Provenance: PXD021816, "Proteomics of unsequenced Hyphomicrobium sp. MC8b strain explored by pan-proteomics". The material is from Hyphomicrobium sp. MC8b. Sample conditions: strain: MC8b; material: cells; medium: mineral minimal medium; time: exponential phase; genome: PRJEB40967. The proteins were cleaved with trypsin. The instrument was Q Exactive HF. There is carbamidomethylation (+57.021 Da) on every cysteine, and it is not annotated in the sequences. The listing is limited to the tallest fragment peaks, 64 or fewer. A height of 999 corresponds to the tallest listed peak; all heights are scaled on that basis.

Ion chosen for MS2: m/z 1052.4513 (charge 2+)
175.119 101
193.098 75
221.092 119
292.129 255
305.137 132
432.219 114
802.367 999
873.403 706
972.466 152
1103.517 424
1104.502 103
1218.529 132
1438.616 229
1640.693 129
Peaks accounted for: 175.119 (y1); 432.219 (y4); 802.367 (y8); 873.403 (y9); 972.466 (y10); 1103.517 (y11); 1218.529 (y12); 1438.616 (y14); 1640.693 (y16); 221.092 (b2); 292.129 (b3); 193.098 (a2)
Peptide call: GYAATSDGYDMVAPSGEGAER
Conf.: very high
Mass error: +1.4 ppm | Explained intensity: 94% | Cleavages seen: 11 of 20 | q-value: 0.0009 | Source protein: 3-oxoacyl-[acyl-carrier-protein] synthase 1 (HYPDE_41623, N0BCP9) | Observed mass: 2102.888 Da | Order not shown by the fragments: G1-Y2, A4-T5, S6-D7, G8-Y9, P14-E17, G18-E20